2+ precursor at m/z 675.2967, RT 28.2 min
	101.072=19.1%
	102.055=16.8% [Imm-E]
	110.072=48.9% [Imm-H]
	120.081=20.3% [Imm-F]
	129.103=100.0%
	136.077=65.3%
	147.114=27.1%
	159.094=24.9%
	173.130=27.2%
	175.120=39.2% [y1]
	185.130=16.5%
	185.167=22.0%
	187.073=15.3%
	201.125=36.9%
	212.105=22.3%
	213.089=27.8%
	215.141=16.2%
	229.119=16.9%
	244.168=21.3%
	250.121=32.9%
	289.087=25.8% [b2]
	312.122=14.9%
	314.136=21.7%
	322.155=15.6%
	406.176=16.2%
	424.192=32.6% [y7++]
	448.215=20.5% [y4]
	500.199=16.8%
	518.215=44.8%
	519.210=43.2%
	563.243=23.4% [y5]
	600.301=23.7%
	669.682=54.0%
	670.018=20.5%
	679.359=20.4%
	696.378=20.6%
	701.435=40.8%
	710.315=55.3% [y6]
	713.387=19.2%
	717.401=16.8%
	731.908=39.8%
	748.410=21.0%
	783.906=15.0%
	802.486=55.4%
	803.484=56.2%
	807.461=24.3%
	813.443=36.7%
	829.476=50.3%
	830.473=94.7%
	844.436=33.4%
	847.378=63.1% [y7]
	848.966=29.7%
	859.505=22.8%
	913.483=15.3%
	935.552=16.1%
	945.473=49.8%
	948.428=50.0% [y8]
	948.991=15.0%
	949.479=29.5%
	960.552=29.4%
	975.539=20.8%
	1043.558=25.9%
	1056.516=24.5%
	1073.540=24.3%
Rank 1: (+42.01)-MDLTHFDSEGR (prob. 99%)
Theoretical neutral mass: 1348.5718 Da | Source protein: Cyclic pyranopterin monophosphate synthase (moaC, A0A8S0WX52) | Organism: Acididesulfobacillus acetoxydans | Order not fixed by the main ion series: M1-D2, S8-G10

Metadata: The sample was prepared from Acididesulfobacillus acetoxydans. Conditions of this sample: strain: DSM 29876; material: cells; medium: anoxic basal medium with glycerol and yeast extract; time: mid-exponential phase; treatment: sulfate as electron acceptor (20 mM sulfate). The digest was prepared with trypsin. Acquired on Orbitrap Exploris 480 with HCD.